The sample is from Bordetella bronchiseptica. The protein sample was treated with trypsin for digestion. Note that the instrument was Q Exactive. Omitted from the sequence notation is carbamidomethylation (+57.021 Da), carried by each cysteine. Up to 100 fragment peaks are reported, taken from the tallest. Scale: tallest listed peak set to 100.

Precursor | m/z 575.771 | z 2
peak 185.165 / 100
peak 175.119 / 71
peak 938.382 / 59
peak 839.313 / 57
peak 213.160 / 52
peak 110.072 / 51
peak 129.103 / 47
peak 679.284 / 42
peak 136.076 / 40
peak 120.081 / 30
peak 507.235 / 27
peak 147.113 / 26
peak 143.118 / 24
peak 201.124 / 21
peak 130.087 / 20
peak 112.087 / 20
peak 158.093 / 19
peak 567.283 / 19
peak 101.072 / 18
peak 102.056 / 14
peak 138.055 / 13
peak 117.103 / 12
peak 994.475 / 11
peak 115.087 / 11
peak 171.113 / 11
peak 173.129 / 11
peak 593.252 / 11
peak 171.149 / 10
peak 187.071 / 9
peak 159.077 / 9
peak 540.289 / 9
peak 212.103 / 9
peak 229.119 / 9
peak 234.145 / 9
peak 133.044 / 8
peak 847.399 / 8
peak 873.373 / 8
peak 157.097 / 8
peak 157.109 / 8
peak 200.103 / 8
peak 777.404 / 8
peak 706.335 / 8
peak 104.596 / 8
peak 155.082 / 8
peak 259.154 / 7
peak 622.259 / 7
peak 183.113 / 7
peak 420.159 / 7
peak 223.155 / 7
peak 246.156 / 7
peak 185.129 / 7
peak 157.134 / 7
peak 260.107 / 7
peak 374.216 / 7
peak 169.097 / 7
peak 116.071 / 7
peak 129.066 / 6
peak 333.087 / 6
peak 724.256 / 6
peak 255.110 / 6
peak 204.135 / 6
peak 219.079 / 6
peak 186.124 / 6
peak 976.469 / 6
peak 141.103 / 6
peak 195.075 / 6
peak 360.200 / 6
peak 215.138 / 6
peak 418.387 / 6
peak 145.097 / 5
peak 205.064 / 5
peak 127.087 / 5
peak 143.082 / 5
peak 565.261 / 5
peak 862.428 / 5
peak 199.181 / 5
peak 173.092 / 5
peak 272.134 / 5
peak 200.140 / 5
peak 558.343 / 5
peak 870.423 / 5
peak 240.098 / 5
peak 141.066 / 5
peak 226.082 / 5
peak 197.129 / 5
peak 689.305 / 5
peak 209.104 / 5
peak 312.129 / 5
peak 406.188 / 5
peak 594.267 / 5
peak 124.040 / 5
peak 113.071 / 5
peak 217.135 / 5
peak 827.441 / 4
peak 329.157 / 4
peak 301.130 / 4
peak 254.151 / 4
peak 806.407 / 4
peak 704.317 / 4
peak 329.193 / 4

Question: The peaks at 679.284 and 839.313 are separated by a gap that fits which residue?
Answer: Gap 160.029: cysteine (C) with carbamidomethylation, residue mass 160.031.

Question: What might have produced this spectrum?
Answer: LVVCGDTCAR
Assignment confidence: very high
Alternatives: nothing close

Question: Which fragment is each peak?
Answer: 112.09 = immonium R-NH3; 133.04 = immonium C(cam); 157.11 = y1-H2O; 158.09 = y1-NH3; 175.12 = y1; 185.17 = a2; 213.16 = b2; 246.16 = y2; 333.09 = CGD internal; 406.19 = y3; 420.16 = y7^2+; 507.24 = y4; 622.26 = y5; 679.28 = y6; 839.31 = y7; 938.38 = y8